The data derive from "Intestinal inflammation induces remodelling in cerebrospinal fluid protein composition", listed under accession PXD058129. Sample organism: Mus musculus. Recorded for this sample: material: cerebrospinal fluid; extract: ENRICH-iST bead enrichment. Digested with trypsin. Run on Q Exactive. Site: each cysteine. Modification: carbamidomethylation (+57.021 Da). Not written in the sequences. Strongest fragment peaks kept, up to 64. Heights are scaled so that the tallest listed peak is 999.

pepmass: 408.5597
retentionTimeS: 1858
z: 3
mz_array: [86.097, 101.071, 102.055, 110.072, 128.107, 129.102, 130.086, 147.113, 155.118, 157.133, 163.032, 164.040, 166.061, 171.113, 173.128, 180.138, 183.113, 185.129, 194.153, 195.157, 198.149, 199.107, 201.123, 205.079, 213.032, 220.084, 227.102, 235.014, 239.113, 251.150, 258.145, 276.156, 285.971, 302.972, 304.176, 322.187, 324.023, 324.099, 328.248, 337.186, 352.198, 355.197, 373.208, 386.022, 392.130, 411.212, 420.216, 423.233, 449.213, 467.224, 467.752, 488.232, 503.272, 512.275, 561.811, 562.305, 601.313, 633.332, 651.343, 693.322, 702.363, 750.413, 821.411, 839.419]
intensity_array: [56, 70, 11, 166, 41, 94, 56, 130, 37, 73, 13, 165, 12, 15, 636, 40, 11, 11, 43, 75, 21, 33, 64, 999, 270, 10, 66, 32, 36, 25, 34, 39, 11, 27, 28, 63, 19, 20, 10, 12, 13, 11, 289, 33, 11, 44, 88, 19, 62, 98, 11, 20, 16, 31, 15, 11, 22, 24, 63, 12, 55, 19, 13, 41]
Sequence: TVAIHTLDPEK
Match confidence: 99%
Could also be: nothing close
PTMs: none
Calculated mass: 1222.6558 Da
Precursor mass error: +1.2 ppm
Explained intensity: 52%
Backbone bonds with an ion: 9 of 10
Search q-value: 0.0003
From protein: Complement C3 (C3, P01027)
Residues: 941-951
Protein's organism: Mus musculus
Precursor neutral mass: 1222.657 Da
Residues the ladder does not order: A3-I4
Fragment assignments: 173.128 a2; 373.208 y3; 110.072 H immonium; 147.113 y1; 467.224 int HTLD; 129.102 y1-18; 420.216 y7^2; 157.133 int AI-28; 227.102 int PE; 201.123 b2; 322.187 int AIH; 130.086 y1-17; 86.097 L/I immonium; 702.363 y6; 411.212 y7-18^2; 839.419 y7; 276.156 y2; 239.113 int HT; 258.145 y2-18; 199.107 int PE-28; 512.275 y9^2; 251.150 int IH; 601.313 y5; 488.232 y4; 423.233 int AIHT; 503.272 y9-18^2; 171.113 int VA; 561.811 y10^2; 352.198 int IHT; 821.411 y7-18; 467.752 y8-18^2; 355.197 y3-18; 185.129 int AI; 183.113 b2-18; 102.055 E immonium